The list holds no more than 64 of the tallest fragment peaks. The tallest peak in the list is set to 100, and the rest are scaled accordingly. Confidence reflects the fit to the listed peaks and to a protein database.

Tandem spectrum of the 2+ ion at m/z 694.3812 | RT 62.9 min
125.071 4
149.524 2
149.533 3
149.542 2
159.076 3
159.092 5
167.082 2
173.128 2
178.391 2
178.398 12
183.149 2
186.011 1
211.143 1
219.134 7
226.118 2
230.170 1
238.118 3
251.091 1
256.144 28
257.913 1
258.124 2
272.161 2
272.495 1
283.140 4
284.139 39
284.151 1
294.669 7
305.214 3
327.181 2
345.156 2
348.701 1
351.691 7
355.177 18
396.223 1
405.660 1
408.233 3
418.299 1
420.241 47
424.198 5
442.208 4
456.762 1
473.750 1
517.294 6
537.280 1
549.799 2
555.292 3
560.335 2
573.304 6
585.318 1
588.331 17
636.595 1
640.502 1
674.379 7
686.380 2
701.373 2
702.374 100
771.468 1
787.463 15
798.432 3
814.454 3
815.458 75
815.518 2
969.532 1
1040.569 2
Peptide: [TMTpro]-DPANLPWASL - 99%
Precursor error: +0.7 ppm
Intensity explained: 81%
Cleavages seen: 6 of 9
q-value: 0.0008
Species: Saccharomyces cerevisiae
Peptide ends: one end was not made by the enzyme
Order not fixed by the main ion series: P6-A8, S9-L10
Labelled peaks: 219.134 [y2], 573.304 [y5], 686.380 [y6], 420.241 [b1], 517.294 [b2], 588.331 [b3], 702.374 [b4], 815.458 [b5], 272.161 [y3-H2O], 555.292 [y5-H2O], 798.432 [b5-NH3], 560.335 [a3], 674.379 [a4], 787.463 [a5], 159.076 [AS internal], 183.149 [LP-CO internal], 211.143 [LP internal], 256.144 [PW-CO internal], 258.124 [WA internal], 283.140 [PAN internal], 284.139 [PW internal], 345.156 [WAS internal], 355.177 [PWA internal], 396.223 [PANL internal], 442.208 [PWAS internal], 159.092 [W immonium], 305.214 [intact tag]

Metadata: The sample originates from Saccharomyces cerevisiae. The sample: strain: W303; material: cells; genotype: wild type; medium: YEPD (yeast extract, peptone, glucose); method: TMT isobaric labelling. Digest: trypsin. Fragmentation mode: HCD.